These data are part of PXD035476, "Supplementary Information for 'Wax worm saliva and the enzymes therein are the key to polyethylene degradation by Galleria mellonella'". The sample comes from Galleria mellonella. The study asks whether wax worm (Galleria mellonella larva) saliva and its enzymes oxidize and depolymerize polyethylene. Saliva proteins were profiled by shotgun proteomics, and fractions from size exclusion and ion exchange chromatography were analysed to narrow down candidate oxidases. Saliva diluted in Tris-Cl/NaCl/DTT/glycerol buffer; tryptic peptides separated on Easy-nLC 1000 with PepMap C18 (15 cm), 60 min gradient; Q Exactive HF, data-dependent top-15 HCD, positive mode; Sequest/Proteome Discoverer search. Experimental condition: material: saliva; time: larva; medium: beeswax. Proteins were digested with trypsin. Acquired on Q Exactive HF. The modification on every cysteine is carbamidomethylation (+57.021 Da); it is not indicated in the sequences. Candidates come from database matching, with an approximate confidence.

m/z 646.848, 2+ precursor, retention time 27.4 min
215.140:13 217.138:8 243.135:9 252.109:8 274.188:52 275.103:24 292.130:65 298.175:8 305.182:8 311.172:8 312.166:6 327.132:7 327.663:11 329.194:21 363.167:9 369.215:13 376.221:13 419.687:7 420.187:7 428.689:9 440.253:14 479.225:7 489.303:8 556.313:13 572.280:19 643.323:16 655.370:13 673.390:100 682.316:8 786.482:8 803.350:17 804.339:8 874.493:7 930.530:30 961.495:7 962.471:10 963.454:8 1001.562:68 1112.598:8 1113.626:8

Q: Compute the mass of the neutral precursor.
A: 1291.681 Da, found by subtracting 1.00728 from the m/z and multiplying the difference by 2.

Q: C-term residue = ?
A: K, that is, lysine.

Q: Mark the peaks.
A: y3 +ASK at 305.182, y4 +A at 376.221, y5 +L at 489.303, y7 +PS at 673.390, y8 +I at 786.482, y10 +GS at 930.530, y11 +A at 1001.562, b2 +YQ at 292.130, b3 +A at 363.167, b4 +G at 420.187, y7-H2O at 655.370, y12-NH3 at 1112.598, y12-H2O^2 at 556.313, b2-NH3 at 275.103, int. SIP at 298.175, int. PSLA at 369.215, int. PSLAA at 440.253

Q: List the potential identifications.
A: YQAGSIPSLAASK (confident, 99%)

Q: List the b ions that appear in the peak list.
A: b2, b3 and b4.

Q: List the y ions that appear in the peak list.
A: y3, y4, y5, y7, y8, y10 and y11.

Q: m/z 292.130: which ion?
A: m/z 292.130 corresponds to b2, i.e. the first 2 residues (YQ), charge 1+.

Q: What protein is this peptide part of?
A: Fructose-bisphosphate aldolase (LOC113515179, A0ABM3MKG9), residues 343 to 355 (shared; other genes: 1).